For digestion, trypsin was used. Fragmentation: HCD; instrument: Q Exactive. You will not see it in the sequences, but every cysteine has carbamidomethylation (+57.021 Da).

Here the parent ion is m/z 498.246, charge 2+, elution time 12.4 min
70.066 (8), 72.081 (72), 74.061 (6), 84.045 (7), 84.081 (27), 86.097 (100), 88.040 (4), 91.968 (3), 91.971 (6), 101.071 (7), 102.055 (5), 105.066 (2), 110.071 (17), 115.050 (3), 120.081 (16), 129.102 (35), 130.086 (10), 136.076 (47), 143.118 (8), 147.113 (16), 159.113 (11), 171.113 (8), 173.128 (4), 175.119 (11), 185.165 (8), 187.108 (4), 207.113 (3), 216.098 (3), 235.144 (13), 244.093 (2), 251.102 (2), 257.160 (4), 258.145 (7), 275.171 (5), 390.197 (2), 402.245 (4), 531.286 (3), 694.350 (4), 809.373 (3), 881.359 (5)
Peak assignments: [(175.119, "y(1) +R"), (402.245, "y(3) +LN"), (531.286, "y(4) +E"), (694.350, "y(5) +Y"), (809.373, "y(6) +D"), (187.108, "b(2) +VS"), (159.113, "a(2)"), (72.081, "V immonium"), (84.045, "E-18 immonium"), (86.097, "L/I immonium"), (88.040, "D immonium"), (102.055, "E immonium"), (136.076, "Y immonium")]
Best match: VSDYELNR (very strong)
Mods: none; Chemical formula: C42H66N12O16; Monoisotopic mass: 994.4720 Da; Cleavages seen: 5 of 7; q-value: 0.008